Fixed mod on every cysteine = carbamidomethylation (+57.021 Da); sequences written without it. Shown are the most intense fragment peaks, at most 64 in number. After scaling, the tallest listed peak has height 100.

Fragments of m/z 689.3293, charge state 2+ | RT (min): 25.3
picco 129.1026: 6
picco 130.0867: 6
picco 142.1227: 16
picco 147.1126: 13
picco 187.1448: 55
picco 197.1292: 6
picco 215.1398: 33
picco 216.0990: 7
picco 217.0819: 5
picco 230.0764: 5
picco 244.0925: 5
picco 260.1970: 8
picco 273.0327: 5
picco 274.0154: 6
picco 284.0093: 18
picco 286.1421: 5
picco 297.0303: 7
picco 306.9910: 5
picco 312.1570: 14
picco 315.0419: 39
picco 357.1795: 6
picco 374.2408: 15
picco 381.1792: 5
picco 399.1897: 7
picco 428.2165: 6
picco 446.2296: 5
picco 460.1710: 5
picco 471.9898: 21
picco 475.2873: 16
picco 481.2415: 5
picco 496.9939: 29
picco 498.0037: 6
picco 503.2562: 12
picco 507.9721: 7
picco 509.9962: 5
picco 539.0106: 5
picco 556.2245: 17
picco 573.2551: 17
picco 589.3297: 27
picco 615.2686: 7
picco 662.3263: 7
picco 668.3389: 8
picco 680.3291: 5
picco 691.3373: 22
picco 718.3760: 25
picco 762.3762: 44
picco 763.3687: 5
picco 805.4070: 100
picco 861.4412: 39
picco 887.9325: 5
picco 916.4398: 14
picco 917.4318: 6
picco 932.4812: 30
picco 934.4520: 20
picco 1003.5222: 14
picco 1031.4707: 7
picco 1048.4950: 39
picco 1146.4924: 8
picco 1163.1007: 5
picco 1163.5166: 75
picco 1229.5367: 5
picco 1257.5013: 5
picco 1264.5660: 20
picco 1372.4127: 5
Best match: LTDNESENTNLK
ID confidence: 99%
Modifications: none
Theoretical neutral mass: 1376.6420 Da
Matched intensity: 58%
Bonds covered: 11 of 11
From protein: Protein BCAP (ODF2L, Q9ULJ1)
Position in protein: 137-148
Taxon: Homo sapiens
Marked peaks:
  129.10 y1-H2O
  130.09 y1-NH3
  147.11 y1
  187.14 a2
  197.13 b2-H2O
  215.14 b2
  216.10 NT internal
  217.08 TD internal
  230.08 DN internal
  244.09 NE internal
  260.20 y2
  312.16 b3-H2O
  374.24 y3
  460.17 TDNE internal
  475.29 y4
  556.22 b5-NH3
  573.26 b5
  589.33 y5
  680.33 precursor-H2O 2+
  718.38 y6
  805.41 y7
  916.44 y8-H2O
  917.43 y8-NH3
  934.45 y8
  1031.47 y9-NH3
  1048.50 y9
  1146.49 y10-NH3
  1163.52 y10
  1264.57 y11

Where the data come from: organism=Homo sapiens. Tandem mass spectra were obtained by HCD.